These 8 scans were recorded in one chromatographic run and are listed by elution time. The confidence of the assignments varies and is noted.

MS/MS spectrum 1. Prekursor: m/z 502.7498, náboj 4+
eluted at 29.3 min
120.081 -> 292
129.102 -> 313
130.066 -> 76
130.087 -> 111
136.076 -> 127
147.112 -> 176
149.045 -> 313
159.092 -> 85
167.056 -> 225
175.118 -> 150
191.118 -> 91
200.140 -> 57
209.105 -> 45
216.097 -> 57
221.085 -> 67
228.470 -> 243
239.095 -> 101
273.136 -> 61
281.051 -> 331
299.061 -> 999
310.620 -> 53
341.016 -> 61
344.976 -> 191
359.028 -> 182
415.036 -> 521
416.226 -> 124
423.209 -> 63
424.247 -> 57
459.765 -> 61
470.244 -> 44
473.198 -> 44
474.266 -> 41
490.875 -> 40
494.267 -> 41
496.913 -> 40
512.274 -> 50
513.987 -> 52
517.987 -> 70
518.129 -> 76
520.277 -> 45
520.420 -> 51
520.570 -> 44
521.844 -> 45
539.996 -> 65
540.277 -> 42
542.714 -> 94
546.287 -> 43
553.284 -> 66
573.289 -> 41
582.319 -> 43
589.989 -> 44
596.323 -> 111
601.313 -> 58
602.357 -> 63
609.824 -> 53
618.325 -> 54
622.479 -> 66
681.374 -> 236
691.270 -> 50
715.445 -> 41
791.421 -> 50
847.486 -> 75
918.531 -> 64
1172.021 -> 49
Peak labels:
m/z 147.112: y1 +K
m/z 847.486: y8
m/z 424.247: y8^2
m/z 918.531: y9 +A
m/z 459.765: y9^2
m/z 609.824: y11^2 +NW
m/z 473.198: b4
m/z 691.270: b6 +M[Oxidation]A
m/z 129.102: y1-H2O
m/z 130.087: y1-NH3
m/z 601.313: y11-NH3^2
m/z 159.092: W immonium
Possible identities:
* QQTDM[Oxidation]AVNWAGGLHHAKK	0.90
Error: -2.2 ppm
Matched intensity: 16%
Backbone bonds with an ion: 6 of 17
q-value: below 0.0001
Measured neutral mass: 2006.970 Da

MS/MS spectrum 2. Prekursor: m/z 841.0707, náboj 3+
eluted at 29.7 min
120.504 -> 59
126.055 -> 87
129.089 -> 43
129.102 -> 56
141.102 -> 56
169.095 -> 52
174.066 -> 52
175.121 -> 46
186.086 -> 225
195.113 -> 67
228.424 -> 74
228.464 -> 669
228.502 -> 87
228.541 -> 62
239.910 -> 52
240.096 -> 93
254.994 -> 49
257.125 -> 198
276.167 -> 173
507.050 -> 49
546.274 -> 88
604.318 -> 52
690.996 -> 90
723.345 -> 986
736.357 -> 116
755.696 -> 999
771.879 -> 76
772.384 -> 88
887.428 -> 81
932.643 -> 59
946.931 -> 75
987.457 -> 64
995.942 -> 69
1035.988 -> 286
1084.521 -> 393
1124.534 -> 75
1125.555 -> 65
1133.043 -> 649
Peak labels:
m/z 175.121: y1 +R
m/z 276.167: y2 +T
m/z 546.274: y10^2
m/z 736.357: y14^2
m/z 771.879: y15^2 +A
m/z 987.457: y19^2
m/z 1035.988: y20^2 +P
m/z 1084.521: y21^2 +P
m/z 1133.043: y22^2 +P
m/z 755.696: y22^3
m/z 186.086: b2 +NA
m/z 257.125: b3 +A
m/z 1124.534: y22-NH3^2
m/z 240.096: b3-NH3
m/z 772.384: y15^2 13C
Possible identities:
* NAAPPPSNTEAPPGETRTEAGAETR	0.90
Error: +2.5 ppm
Matched intensity: 54%
Backbone bonds with an ion: 10 of 24
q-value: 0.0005
Measured neutral mass: 2520.190 Da

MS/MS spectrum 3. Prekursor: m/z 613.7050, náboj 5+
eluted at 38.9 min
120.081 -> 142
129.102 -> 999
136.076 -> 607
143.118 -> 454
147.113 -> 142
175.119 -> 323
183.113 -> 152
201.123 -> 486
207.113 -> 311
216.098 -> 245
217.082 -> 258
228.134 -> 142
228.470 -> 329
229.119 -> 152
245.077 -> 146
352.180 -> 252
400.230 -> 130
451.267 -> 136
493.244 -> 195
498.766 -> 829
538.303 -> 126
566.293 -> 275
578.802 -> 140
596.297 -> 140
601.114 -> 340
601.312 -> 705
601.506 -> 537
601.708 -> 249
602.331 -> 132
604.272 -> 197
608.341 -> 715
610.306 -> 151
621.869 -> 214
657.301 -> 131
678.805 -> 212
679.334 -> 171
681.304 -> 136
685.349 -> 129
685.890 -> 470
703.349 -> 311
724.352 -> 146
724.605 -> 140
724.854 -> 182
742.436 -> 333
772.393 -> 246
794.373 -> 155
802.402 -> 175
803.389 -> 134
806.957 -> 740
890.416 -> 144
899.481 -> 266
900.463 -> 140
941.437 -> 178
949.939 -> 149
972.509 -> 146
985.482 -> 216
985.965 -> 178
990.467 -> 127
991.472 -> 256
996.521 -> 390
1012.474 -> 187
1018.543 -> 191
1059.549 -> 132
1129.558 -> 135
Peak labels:
m/z 175.119: y1 +R
m/z 451.267: y3 +IY
m/z 566.293: y4 +D
m/z 703.349: y5 +H
m/z 352.180: y5^2
m/z 899.481: y7 +PV
m/z 996.521: y8 +P
m/z 498.766: y8^2
m/z 678.805: b12^2
m/z 143.118: a2
m/z 610.306: precursor-NH3^5
m/z 228.134: int(GAV)
m/z 136.076: Y immonium
Possible identities:
* AVKRPNEDSDEDEEKGAVVPPVHDIYR	0.90
Error: -0.4 ppm
Matched intensity: 26%
Backbone bonds with an ion: 7 of 26
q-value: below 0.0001
Measured neutral mass: 3063.489 Da

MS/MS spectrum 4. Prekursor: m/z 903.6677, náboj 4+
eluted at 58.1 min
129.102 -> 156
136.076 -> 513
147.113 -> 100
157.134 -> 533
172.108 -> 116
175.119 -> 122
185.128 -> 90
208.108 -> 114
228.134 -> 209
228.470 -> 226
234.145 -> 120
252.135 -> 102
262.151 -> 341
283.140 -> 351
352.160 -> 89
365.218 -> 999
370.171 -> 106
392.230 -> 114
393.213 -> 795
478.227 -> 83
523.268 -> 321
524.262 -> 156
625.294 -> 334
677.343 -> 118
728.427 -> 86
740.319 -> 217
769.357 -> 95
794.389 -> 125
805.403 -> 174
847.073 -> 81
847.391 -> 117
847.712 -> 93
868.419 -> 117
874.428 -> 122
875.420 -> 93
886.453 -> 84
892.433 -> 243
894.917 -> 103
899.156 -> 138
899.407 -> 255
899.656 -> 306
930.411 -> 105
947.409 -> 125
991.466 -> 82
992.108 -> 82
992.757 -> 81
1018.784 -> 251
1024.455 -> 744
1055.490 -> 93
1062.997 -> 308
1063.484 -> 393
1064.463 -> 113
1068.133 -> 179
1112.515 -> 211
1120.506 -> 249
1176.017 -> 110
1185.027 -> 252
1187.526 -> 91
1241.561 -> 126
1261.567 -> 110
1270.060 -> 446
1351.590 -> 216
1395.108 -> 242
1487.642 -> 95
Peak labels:
m/z 175.119: y1 +R
m/z 262.151: y2 +S
m/z 478.227: y4 +SE
m/z 625.294: y5 +F
m/z 740.319: y6 +D
m/z 868.419: y7 +K
m/z 228.134: b2 +LN
m/z 899.156: precursor-H2O^4
m/z 899.407: precursor-NH3^4
m/z 136.076: Y immonium
m/z 899.656: precursor-NH3^4 13C
Possible identities:
* LNVCVSKQPAIM[Oxidation]PGQSYGLEDGSCSYKDFSESR	0.60
* none of these	0.40
Measured neutral mass: 3610.642 Da

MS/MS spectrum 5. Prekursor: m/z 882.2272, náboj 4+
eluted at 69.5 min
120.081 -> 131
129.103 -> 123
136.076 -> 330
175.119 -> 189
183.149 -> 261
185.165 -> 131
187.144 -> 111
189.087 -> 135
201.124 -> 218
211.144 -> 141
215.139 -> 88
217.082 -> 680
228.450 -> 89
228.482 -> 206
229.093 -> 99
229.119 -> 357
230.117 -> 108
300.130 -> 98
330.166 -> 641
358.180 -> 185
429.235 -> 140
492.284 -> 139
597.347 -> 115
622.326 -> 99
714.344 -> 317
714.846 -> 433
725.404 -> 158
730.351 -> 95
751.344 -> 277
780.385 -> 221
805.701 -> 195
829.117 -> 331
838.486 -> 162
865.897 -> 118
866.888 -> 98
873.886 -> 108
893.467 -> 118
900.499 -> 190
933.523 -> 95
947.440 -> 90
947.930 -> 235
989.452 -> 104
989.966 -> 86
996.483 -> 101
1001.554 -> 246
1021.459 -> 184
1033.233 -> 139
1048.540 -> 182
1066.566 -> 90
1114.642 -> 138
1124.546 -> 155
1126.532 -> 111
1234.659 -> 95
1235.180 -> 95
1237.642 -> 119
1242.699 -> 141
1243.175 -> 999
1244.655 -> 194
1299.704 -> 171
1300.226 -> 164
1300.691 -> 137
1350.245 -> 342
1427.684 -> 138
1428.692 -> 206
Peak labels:
m/z 175.119: y1 +R
m/z 597.347: y5
m/z 725.404: y6 +Q
m/z 838.486: y7 +L
m/z 1001.554: y8 +Y
m/z 1114.642: y9 +L
m/z 1242.699: y10 +Q
m/z 1243.175: y21^2
m/z 829.117: y21^3
m/z 1299.704: y22^2 +L
m/z 1350.245: y23^2 +T
m/z 900.499: y23^3
m/z 933.523: y24^3 +V
m/z 1033.233: y27^3 +ANN
m/z 217.082: b2 +SE
m/z 330.166: b3 +L
m/z 429.235: b4 +V
m/z 492.284: y8-H2O^2
m/z 1234.659: y21-NH3^2
m/z 189.087: a2
m/z 183.149: int(LP-CO)
m/z 187.144: int(TL-CO)
m/z 201.124: int(VT)
m/z 211.144: int(LP)
m/z 215.139: int(TL)
m/z 229.093: int(NN)
m/z 300.130: int(ANN)
m/z 136.076: Y immonium
Possible identities:
* SELVANNVTLPAGEQRKDVYVQLYLQHLTAR	0.90
Error: +1.6 ppm
Matched intensity: 53%
Backbone bonds with an ion: 14 of 30
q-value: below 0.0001
Measured neutral mass: 3524.880 Da

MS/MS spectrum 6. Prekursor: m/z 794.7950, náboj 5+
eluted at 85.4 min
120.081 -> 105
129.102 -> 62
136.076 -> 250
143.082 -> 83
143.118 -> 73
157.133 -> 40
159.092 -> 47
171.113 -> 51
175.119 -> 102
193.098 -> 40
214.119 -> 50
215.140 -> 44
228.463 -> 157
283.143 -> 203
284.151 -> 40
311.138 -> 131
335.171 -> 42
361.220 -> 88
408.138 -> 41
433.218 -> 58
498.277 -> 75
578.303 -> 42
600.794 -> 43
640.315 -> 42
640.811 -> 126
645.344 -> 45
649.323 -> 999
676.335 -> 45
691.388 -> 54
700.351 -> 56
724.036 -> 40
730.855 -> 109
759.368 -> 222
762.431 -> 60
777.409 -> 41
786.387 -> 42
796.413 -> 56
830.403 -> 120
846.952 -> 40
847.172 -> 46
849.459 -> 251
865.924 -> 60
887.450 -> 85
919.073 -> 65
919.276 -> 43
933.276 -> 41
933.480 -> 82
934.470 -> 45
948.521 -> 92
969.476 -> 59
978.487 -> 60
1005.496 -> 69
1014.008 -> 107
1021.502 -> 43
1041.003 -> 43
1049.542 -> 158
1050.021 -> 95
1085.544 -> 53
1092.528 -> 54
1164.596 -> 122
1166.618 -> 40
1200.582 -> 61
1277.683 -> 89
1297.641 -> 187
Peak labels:
m/z 175.119: y1 +R
m/z 361.220: y3 +SV
m/z 498.277: y4 +H
m/z 645.344: y5 +F
m/z 887.450: y7 +QN
m/z 1200.582: y10 +GQQ
m/z 600.794: y10^2
m/z 1297.641: y11 +P
m/z 649.323: y11^2
m/z 433.218: y11^3
m/z 730.855: y12^2 +Y
m/z 759.368: y13^2 +G
m/z 830.403: y15^2 +AA
m/z 865.924: y16^2 +A
m/z 786.387: y24^3
m/z 215.140: b2 +LT
m/z 978.487: b19^2
m/z 1014.008: b20^2 +A
m/z 640.315: y11-H2O^2
m/z 640.811: y11-NH3^2
m/z 969.476: b19-H2O^2
m/z 1005.496: b20-NH3^2
m/z 1041.003: b21-NH3^2
m/z 143.082: int(AA)
m/z 143.118: int(LG-CO)
m/z 171.113: int(LG)
m/z 214.119: int(AAA)
m/z 120.081: F immonium
m/z 136.076: Y immonium
m/z 159.092: W immonium
Possible identities:
* LTSWYLNQAGGDLGHLASAAAAAAAAGYPGQQQNFHSVR	0.90
Error: +2.0 ppm
Matched intensity: 58%
Backbone bonds with an ion: 15 of 38
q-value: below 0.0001
Measured neutral mass: 3968.939 Da
Looks chimeric with: FYLDTVSALNFAAR, 2+, precursor 794.41. Ions: b2 311.138, y5 578.303, y6 691.388, y7 762.431, y8 849.459, y9 948.521, y11 1164.596, y12 1277.683

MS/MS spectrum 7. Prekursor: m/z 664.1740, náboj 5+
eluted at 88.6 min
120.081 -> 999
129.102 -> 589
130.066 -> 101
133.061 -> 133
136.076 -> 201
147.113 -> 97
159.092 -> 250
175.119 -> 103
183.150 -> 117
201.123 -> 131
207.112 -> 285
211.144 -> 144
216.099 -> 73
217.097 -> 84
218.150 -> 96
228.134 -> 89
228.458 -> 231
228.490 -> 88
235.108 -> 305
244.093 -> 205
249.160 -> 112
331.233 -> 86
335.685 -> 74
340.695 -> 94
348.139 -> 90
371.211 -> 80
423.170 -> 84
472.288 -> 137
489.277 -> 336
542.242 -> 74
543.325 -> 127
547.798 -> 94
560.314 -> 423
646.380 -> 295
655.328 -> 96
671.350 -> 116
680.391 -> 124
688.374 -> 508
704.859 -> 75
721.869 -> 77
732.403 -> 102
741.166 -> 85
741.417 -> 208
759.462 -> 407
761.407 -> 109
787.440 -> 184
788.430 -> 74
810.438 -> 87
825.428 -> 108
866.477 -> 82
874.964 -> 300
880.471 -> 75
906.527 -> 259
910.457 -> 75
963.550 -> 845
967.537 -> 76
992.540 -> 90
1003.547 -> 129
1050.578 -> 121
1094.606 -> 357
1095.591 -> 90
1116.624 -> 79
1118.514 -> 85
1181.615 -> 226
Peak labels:
m/z 175.119: y1 +R
m/z 472.288: y4 +PSL
m/z 543.325: y5 +A
m/z 680.391: y6 +H
m/z 340.695: y6^2
m/z 866.477: y8 +SV
m/z 721.869: y13^2
m/z 810.438: b7
m/z 228.134: y4-NH3^2
m/z 201.123: a2
m/z 120.081: F immonium
m/z 159.092: W immonium
Possible identities:
* DIKPENLLLGLKGELKIADFGWSVHAPSLR	0.60
* none of these	0.40
Measured neutral mass: 3315.834 Da
Looks chimeric with: FSMGFIDSIIAK, 2+, precursor 664.85. Ions: y1 147.113, y2 218.150, b2 235.108, y3 331.233, b4 423.170, y6 646.380, y7 759.462, y8 906.527, y9 963.550

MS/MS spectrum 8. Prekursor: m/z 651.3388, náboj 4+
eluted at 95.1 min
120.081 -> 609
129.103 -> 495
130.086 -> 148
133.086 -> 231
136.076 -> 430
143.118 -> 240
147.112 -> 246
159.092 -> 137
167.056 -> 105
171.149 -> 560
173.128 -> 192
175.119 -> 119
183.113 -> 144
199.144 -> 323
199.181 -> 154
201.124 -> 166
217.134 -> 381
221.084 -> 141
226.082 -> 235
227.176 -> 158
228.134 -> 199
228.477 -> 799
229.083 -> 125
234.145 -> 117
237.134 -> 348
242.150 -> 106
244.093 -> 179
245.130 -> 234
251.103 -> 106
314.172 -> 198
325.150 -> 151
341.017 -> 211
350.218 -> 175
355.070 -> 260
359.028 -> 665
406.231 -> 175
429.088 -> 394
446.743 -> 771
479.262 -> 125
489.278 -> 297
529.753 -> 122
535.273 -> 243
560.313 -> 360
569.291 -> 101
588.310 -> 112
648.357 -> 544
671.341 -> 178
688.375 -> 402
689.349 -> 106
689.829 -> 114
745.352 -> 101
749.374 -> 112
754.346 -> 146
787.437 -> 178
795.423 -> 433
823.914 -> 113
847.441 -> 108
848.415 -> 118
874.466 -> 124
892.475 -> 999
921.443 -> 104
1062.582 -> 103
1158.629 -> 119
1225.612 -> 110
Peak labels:
m/z 147.112: y1 +K
m/z 406.231: y4 +TSA
m/z 535.273: y5 +E
m/z 648.357: y6 +L
m/z 795.423: y7 +F
m/z 892.475: y8 +P
m/z 446.743: y8^2
m/z 1062.582: y10 +GI
m/z 199.144: b2 +VV
m/z 314.172: b3 +D
m/z 1225.612: b11
m/z 129.103: y1-H2O
m/z 130.086: y1-NH3
m/z 201.124: y2-NH3
m/z 874.466: y8-H2O
m/z 171.149: a2
m/z 120.081: F immonium
m/z 136.076: Y immonium
Possible identities:
* VVDYTTAKEFADSLGIPFLETSAK	0.90
Error: +1.8 ppm
Matched intensity: 42%
Backbone bonds with an ion: 10 of 23
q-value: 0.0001
Measured neutral mass: 2601.326 Da

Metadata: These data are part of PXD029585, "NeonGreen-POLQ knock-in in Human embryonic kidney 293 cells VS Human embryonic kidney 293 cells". This one is from Homo sapiens. Protease for the digest: trypsin. How were the spectra acquired? On Orbitrap Exploris 480, using HCD.